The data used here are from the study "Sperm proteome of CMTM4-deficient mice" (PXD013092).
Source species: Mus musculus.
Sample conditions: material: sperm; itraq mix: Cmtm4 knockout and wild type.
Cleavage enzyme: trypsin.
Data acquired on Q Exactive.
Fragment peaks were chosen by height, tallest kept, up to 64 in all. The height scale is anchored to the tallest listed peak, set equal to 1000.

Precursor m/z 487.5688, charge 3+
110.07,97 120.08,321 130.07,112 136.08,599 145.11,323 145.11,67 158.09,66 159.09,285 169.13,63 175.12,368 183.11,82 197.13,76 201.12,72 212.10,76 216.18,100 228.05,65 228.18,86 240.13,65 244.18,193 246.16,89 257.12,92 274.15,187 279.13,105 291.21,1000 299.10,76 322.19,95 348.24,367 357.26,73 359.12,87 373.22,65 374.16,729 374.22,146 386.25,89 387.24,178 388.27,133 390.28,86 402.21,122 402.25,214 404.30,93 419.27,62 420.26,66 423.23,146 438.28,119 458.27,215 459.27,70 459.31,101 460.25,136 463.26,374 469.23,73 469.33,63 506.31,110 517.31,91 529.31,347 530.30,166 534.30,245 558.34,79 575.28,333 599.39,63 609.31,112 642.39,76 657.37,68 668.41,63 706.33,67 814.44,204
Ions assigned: Imm-Y 136.08, y1 175.12, b4 575.28, cleaved tag 145.11, Imm-F 120.08, Imm-W 159.09, b1 244.18, y3 423.23, b3 460.25, y4 609.31, a1 216.18, y2 322.19, y5-NH3 706.33, y1-NH3 158.09
Candidate sequences:
- [iTRAQ4plex]-VTDDYNWTFR (prob. 99%)
Modifications: an iTRAQ 4-plex tag on the N-terminus | Elemental formula: C64[13C]3H93N16[15N]O20 | Theoretical neutral mass: 1459.6854 Da | Mass error: -0.6 ppm | Intensity explained: 30% | Bonds covered: 7 of 9 | Source protein: Serine palmitoyltransferase 3 (Sptlc3, Q8BG54) | Protein positions: 144-153 | Organism: Mus musculus | Order not shown by the fragments: T2-D3, Y5-N6